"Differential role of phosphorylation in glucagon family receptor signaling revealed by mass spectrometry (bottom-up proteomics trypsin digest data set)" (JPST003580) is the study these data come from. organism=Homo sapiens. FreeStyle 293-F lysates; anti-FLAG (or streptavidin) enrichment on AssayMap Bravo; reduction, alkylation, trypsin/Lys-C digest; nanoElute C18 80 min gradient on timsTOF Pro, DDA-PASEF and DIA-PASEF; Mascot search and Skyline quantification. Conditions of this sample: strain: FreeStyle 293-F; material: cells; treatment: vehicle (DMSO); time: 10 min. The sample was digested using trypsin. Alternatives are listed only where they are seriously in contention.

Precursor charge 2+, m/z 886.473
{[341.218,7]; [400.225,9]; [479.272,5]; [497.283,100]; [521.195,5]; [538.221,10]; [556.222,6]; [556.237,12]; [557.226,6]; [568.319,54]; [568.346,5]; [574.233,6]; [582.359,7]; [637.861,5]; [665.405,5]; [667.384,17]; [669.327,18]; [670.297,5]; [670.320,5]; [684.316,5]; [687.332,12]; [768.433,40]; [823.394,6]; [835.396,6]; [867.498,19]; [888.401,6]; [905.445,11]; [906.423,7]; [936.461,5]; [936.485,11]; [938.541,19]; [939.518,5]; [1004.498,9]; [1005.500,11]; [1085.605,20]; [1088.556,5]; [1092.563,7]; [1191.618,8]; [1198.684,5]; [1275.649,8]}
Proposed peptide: [Carbamidomethyl]-SSGPTSLFAVTVAPPGAR (possible)
Neutral mass: 1770.931 Da
Peak labels:
{[341.218,7] unassigned; [400.225,9] y4; [479.272,5] unassigned; [497.283,100] y5; [521.195,5] unassigned; [538.221,10] unassigned; [556.222,6] unassigned; [556.237,12] b6-H2O; [557.226,6] unassigned; [568.319,54] y6; [568.346,5] unassigned; [574.233,6] unassigned; [582.359,7] unassigned; [637.861,5] unassigned; [665.405,5] unassigned; [667.384,17] y7; [669.327,18] b7-H2O; [670.297,5] unassigned; [670.320,5] unassigned; [684.316,5] unassigned; [687.332,12] b7; [768.433,40] y8; [823.394,6] unassigned; [835.396,6] unassigned; [867.498,19] y9; [888.401,6] unassigned; [905.445,11] b9; [906.423,7] unassigned; [936.461,5] unassigned; [936.485,11] unassigned; [938.541,19] y10; [939.518,5] unassigned; [1004.498,9] b10; [1005.500,11] b10 iso1; [1085.605,20] y11; [1088.556,5] unassigned; [1092.563,7] unassigned; [1191.618,8] unassigned; [1198.684,5] y12; [1275.649,8] b13}